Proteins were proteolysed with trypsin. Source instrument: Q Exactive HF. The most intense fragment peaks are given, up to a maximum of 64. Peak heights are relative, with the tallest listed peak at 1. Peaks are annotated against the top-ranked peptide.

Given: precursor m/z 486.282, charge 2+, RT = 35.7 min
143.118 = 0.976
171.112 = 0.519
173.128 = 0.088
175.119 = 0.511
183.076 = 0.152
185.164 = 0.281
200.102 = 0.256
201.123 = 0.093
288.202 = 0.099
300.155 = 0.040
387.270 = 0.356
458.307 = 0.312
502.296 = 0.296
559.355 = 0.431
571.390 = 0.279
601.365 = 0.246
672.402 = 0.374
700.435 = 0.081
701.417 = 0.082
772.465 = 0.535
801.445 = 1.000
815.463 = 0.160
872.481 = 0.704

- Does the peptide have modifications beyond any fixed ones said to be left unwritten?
  Yes, as follows: deamidation on N6.

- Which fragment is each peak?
  y7 (801.45); a2 (143.12); b2 (171.11); y1 (175.12); y6 (672.40); y3 (387.27); y4 (502.30); y5 (601.37); y2 (288.20); b3 (300.16)

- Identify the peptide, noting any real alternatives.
  AVEAVN(+0.98)VLR 0.98